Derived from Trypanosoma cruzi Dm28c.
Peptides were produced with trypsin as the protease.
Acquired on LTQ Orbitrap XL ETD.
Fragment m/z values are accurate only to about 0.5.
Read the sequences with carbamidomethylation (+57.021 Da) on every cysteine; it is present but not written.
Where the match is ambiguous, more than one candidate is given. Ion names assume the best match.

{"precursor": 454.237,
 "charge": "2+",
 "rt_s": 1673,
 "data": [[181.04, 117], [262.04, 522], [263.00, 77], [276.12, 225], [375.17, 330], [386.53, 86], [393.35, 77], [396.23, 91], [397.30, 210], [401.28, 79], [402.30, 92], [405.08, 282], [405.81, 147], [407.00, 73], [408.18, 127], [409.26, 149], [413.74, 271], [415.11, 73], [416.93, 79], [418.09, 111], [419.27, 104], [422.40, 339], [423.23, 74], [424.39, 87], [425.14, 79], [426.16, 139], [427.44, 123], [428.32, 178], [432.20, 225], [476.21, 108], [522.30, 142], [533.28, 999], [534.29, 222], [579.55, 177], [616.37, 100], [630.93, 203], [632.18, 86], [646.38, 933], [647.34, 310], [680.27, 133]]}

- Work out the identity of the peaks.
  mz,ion
276.12,y2 +TR
432.20,y4 +GV
533.28,y5 +T
646.38,y6 +I
397.30,y7^2+ +M[+15.9949]
262.04,b2 +NM[+15.9949]
476.21,b4 +IT
415.11,y4-NH3
375.17,y3 or b3
534.29,y5 13C
647.34,y6 13C

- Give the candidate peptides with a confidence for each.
  1. NM[+15.9949]ITGVTR (high, 99%)

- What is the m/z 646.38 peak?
  m/z 646.38 is identified as y6, representing the last 6 residues (ITGVTR), charge 1+.